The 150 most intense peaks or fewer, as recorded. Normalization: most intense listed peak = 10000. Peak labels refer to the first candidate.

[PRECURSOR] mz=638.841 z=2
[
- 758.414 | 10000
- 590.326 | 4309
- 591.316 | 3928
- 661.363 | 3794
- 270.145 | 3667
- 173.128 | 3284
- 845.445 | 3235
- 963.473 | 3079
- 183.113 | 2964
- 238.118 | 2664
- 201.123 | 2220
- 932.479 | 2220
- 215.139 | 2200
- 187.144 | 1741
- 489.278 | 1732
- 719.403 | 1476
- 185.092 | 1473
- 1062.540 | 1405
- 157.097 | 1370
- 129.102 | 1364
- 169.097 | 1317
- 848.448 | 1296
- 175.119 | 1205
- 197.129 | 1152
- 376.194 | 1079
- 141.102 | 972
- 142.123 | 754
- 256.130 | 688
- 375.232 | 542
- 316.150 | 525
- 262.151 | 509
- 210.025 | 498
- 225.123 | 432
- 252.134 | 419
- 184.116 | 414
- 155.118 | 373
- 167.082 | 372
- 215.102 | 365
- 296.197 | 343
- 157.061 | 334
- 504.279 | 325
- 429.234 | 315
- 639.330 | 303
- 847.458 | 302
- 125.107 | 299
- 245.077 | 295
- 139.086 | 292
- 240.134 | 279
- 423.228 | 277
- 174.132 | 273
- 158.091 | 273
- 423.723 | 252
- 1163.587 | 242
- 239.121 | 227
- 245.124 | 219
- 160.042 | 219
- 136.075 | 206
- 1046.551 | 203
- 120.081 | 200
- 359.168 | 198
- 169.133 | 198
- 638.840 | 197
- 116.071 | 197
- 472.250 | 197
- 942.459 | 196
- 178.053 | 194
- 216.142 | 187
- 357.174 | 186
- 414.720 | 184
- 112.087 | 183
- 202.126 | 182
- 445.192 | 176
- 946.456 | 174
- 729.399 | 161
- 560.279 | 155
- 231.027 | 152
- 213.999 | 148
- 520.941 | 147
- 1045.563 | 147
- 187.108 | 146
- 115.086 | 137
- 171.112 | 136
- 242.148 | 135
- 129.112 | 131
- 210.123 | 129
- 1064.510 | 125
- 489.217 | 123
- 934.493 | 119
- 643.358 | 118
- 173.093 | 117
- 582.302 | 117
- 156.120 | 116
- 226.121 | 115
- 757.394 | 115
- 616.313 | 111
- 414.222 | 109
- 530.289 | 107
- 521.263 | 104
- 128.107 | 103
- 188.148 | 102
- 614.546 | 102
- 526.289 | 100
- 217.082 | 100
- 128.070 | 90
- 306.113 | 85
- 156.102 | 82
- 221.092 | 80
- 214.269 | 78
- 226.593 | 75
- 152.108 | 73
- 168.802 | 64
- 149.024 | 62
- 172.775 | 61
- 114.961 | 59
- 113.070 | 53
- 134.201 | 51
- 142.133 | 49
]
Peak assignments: 175.12 y1 +R, 262.15 y2 +S, 375.23 y3 +L, 504.28 y4 +E, 591.32 y5 +S, 719.40 y6 +K, 848.45 y7 +E, 963.47 y8 +D, 1062.54 y9 +V, 1163.59 y10 +T, 582.30 y10^2, 215.14 b2 +IT, 429.23 b4 +VD, 158.09 y1-NH3, 245.12 y2-NH3, 946.46 y8-NH3, 197.13 b2-H2O, 296.20 b3-H2O, 187.14 a2, 638.84 precursor^2, 316.15 TVD internal, 445.19 TVDE internal, 112.09 immonium R-NH3, 129.11 immonium R, 188.15 a2+i, 216.14 b2+i
Likeliest peptide: ITVDEKSELSR, firm, 99%
Monoisotopic mass: 1275.6670 Da
Intensity explained: 26%
Protein: Circadian clock oscillator protein KaiC (kaiC, Q79PF4)
Observed mass: 1275.667 Da

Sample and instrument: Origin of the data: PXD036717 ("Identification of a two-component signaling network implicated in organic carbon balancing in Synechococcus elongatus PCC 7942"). Species of origin: Synechococcus elongatus PCC 7942 = FACHB-805. Recorded for this sample: strain: PCC 7942; material: cells; genotype: sucrose export strain (CscB-SPS); extract: streptavidin-enriched biotinylated proteins; comparison: RpaA-APEX2 bait versus parent strain without fusion. The digesting enzyme was trypsin. For these measurements the instrument was Q Exactive. Note that fragments of known charge are reported as if singly charged.